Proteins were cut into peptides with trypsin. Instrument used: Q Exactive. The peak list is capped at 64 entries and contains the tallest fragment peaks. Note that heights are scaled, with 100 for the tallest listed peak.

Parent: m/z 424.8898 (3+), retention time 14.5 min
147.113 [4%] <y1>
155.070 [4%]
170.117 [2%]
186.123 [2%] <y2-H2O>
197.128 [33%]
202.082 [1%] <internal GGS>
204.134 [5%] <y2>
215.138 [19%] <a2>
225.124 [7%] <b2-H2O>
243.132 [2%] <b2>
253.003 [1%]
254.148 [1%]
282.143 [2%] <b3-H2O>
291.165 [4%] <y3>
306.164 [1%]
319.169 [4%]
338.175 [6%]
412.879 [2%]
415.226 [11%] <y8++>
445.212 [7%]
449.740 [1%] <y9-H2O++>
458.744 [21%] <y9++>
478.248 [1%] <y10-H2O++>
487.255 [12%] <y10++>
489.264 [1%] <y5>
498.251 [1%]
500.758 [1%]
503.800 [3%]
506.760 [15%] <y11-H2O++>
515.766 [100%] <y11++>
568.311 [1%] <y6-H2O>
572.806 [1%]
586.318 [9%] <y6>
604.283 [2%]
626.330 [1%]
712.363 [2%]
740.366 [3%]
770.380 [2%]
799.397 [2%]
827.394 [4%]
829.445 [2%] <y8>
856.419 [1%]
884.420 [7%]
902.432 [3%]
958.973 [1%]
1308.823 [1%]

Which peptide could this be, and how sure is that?
1. EIGGSSRPPTSGK: almost certain

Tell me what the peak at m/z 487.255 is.
The annotation at m/z 487.255 is y10++, which stands for the last 10 residues (GSSRPPTSGK), charge 2+.